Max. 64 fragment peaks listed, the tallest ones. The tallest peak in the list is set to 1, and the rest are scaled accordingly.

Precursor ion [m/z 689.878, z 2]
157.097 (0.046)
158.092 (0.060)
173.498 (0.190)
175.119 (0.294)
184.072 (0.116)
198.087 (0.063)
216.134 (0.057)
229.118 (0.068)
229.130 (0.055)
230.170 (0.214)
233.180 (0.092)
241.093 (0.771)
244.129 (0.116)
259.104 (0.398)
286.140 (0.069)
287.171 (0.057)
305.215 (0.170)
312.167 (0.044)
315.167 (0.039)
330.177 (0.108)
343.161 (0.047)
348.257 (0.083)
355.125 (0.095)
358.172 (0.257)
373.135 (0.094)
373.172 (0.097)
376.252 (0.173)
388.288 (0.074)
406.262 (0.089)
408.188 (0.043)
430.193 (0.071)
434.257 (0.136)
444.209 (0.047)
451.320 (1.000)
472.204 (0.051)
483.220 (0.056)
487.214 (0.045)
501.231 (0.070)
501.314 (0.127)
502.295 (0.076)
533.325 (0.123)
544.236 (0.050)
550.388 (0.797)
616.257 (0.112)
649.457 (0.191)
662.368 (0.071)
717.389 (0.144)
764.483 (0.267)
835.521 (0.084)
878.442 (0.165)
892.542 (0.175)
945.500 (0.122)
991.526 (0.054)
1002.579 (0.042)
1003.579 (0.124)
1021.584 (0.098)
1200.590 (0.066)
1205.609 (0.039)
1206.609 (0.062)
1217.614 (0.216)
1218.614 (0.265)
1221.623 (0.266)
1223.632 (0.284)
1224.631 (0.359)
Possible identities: {"[TMTpro]-EVESELAAAR": "strong"}
Modified residues: a TMTpro tag on the N-terminus
Molecular formula: C52[13C]7H100N14[15N]2O21
Explained intensity: 16%
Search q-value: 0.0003
Observed mass: 1377.741 Da
Interpreted peaks: 158.09 -> y_1-NH3; 175.12 -> y_1; 229.13 -> y_2-NH3; 305.22 -> tag ion; 406.26 -> a_1; 434.26 -> b_1; 501.31 -> y_5; 533.33 -> b_2; 662.37 -> b_3; 717.39 -> y_7; 878.44 -> b_5; 945.50 -> y_9; 991.53 -> b_6

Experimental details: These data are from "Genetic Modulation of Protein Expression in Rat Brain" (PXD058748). Taxon: Rattus norvegicus. Sample details: material: whole brain. The peptides come from proteins digested with trypsin. Instrument used: Orbitrap Fusion. Fragmentation used: HCD.